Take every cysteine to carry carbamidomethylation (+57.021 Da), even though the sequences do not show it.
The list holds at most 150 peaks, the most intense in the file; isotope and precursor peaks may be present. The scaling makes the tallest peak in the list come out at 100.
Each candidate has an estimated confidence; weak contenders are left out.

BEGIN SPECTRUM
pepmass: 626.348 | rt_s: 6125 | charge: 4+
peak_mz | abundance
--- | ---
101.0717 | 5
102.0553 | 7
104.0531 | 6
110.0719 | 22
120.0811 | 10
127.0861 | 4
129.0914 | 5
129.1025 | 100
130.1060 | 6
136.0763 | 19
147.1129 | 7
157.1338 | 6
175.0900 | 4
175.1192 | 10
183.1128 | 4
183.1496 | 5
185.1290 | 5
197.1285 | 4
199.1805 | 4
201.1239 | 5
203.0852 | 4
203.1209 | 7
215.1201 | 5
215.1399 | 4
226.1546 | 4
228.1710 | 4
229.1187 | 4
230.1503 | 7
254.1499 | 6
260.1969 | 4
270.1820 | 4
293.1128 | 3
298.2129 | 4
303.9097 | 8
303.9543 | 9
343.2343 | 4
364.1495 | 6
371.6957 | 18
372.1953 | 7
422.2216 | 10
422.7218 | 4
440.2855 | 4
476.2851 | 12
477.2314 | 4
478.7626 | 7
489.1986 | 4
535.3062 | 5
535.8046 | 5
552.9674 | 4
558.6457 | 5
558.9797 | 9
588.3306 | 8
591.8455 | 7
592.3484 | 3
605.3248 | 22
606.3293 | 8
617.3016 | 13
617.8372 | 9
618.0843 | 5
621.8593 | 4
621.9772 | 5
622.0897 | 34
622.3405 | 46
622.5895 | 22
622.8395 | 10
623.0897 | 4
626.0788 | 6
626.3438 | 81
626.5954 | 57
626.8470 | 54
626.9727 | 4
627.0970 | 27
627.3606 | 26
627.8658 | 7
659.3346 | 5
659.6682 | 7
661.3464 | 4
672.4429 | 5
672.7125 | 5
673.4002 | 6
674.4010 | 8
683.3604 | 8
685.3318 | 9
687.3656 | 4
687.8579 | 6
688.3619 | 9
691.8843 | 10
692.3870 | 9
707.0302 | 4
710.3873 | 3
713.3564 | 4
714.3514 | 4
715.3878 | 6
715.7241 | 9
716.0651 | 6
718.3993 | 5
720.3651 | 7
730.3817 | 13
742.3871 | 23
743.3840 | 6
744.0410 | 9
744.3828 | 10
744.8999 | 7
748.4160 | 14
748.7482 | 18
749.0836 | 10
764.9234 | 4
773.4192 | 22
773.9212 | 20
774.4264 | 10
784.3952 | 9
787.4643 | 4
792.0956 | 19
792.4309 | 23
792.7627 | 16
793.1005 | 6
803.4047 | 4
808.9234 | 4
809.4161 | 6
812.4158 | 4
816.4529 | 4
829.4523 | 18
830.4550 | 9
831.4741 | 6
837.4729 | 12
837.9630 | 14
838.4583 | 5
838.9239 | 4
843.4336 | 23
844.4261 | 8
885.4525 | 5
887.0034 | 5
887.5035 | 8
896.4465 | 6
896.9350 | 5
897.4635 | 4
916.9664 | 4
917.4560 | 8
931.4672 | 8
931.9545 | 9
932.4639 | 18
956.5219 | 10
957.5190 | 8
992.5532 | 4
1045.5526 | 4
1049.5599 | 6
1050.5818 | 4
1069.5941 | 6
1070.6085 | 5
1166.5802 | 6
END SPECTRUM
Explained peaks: y1 +R at 175.1192, y4 +TSI at 476.2851, y5 +E at 605.3248, y6 +H at 742.3871, y6++ at 371.6957, y7 +T at 843.4336, y7++ at 422.2216, y8 +L at 956.5219, y8++ at 478.7626, y9 +L at 1069.5941, y9++ at 535.3062, y10++ +L at 591.8455, y12++ +EA at 691.8843, y13++ +Y at 773.4192, y14++ +K at 837.4729, y14+++ at 558.6457, y15++ +V at 887.0034, y18+++ +EEI at 715.3878, y19+++ +V at 748.4160, y20+++ +M at 792.0956, b5 at 617.3016, b6 +I at 730.3817, b7 +V at 829.4523, b6-NH3 at 713.3564, b7-NH3 at 812.4158, b13-H2O++ at 764.9234, prec-NH3++++ at 622.0897, prec++++ at 626.3438, int AL-CO at 157.1338, int SI-H2O at 183.1128, int AL at 185.1290, int LT-H2O at 197.1285, int SI at 201.1239, int LT at 215.1399, int VK at 228.1710, int VE at 229.1187, int YE at 293.1128, int ALL at 298.2129, int YEA at 364.1495, int MVEE at 489.1986, imm E at 102.0553, imm M at 104.0531, imm H at 110.0719, imm Y at 136.0763, y6++ isotope at 372.1953, y7++ isotope at 422.7218, y9++ isotope at 535.8046, y14+++ isotope at 558.9797, y10++ isotope at 592.3484, y5 isotope at 606.3293, prec-NH3++++ isotope at 622.3405, prec-NH3++++ 2nd isotope at 622.5895, prec-NH3++++ 3rd isotope at 622.8395, prec++++ isotope at 626.5954, prec++++ 2nd isotope at 626.8470, prec++++ 3rd isotope at 627.0970, y12++ isotope at 692.3870, y18+++ isotope at 715.7241, y18+++ 2nd isotope at 716.0651, y6 isotope at 743.3840, y19+++ isotope at 748.7482, y19+++ 2nd isotope at 749.0836, y13++ isotope at 773.9212, y13++ 2nd isotope at 774.4264, y20+++ isotope at 792.4309, y20+++ 2nd isotope at 792.7627, y20+++ 3rd isotope at 793.1005, b7 isotope at 830.4550, y15++ isotope at 887.5035, y8 isotope at 957.5190
Suggested sequence: KMVEEIVKYEALLLTHETSIR, probability 0.99
PTMs: none | Bond coverage: 16 of 20 | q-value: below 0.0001 | Taxon: Mus musculus | Measured neutral mass: 2501.363 Da | Stretches of unproven order: E10-A11, T18-I20

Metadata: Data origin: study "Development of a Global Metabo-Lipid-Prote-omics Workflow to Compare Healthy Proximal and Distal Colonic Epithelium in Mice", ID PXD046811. The origin of the sample is Mus musculus. Experimental condition: genotype: wild type; health: healthy. Proteins were cut into peptides with trypsin. Fragmentation by HCD; spectra measured on Q Exactive HF-X.